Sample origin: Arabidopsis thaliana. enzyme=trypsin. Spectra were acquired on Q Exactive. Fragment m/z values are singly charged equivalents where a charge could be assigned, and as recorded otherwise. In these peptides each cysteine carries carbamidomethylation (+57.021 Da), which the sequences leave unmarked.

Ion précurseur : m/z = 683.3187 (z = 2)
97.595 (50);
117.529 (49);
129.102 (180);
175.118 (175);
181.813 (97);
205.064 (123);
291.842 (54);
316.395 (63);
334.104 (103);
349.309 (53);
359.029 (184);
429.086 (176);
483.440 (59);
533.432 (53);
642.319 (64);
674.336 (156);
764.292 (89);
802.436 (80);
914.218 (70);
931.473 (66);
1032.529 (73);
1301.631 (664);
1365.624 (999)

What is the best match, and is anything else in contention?
M[+15.9949]GETEKAEDALR
ID confidence: confident
Alternative assignments: none found

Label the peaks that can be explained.
y1 at 175.118, b2 at 205.064, b3 at 334.104, y6 at 674.336, y7 at 802.436, y8 at 931.473, y9 at 1032.529, prec at 1365.624

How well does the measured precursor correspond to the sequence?
Compared with the calculated m/z (683.3194), the error amounts to -1.0 ppm.

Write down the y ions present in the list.
y1, y6, y7, y8 and y9.